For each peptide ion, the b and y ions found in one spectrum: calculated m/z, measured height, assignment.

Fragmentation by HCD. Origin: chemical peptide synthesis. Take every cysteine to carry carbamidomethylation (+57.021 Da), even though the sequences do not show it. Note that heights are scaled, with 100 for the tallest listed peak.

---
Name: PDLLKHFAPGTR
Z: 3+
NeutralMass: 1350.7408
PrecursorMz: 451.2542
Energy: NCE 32
data:
  430.241: 100  # y4
  648.346: 70  # y6
  501.278: 53  # y5
  785.405: 48  # y7
  213.087: 42  # b2
  393.206: 39  # y7(2+)
  627.851: 28  # y11(2+)
  326.171: 26  # b3
  175.119: 21  # y1
  215.624: 18  # y4(2+)
  913.500: 12  # y8
  439.255: 11  # b4
  457.254: 11  # y8(2+)
  570.338: 10  # y10(2+)
  333.188: 9  # y3
  426.242: 7  # b7(2+)
  513.796: 7  # y9(2+)
  461.761: 6  # b8(2+)
  276.167: 2  # y2
  352.708: 2  # b6(2+)
  1026.584: 2  # y9

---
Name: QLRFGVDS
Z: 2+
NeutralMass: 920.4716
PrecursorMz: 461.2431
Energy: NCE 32
data:
  106.050: 100  # y1
  221.077: 98  # y2
  701.409: 62  # b6
  602.341: 59  # b5
  816.436: 57  # b7
  680.336: 48  # y6
  408.722: 36  # b7(2+)
  793.420: 28  # y7
  398.251: 14  # b3
  351.208: 5  # b6(2+)
  242.150: 3  # b2
  301.674: 3  # b5(2+)

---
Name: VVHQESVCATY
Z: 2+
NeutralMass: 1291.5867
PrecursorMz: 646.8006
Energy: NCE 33
data:
  182.081: 100  # y1
  283.129: 100  # y2
  680.336: 62  # b6
  336.203: 48  # b3
  779.405: 48  # b7
  939.435: 48  # b8
  593.304: 47  # b5
  1010.472: 33  # b9
  464.262: 30  # b4
  340.672: 7  # b6(2+)
  470.221: 7  # b8(2+)
  556.264: 7  # b10(2+)
  390.206: 5  # b7(2+)
  1111.520: 5  # b10
  354.166: 4  # y3
  199.144: 3  # b2
  514.197: 3  # y4
  505.740: 2  # b9(2+)

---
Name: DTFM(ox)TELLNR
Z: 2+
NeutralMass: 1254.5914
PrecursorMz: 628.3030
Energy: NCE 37
data:
  745.420: 100  # y6
  515.330: 48  # y4
  644.373: 43  # y5
  402.246: 28  # y3
  175.119: 22  # y1
  289.162: 22  # y2
  892.456: 19  # y7
  217.082: 14  # b2
  364.150: 7  # b3
  1039.524: 4  # y8
  511.186: 3  # b4

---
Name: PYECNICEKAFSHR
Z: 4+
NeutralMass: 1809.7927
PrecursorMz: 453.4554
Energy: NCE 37
data:
  617.315: 100  # y5
  546.278: 70  # y4
  175.119: 56  # y1
  399.210: 53  # y3
  261.123: 46  # b2
  390.166: 46  # b3
  517.745: 39  # y8(2+)
  745.410: 39  # y6
  312.178: 20  # y2
  550.197: 18  # b4
  874.453: 15  # y7
  373.209: 11  # y6(2+)
  664.240: 11  # b5
  1034.484: 10  # y8
  309.161: 5  # y5(2+)
  156.593: 4  # y2(2+)
  574.287: 4  # y9(2+)
  200.109: 3  # y3(2+)
  273.643: 3  # y4(2+)
  437.730: 3  # y7(2+)
  777.324: 3  # b6
  383.194: 2  # y9(3+)
  1147.568: 2  # y9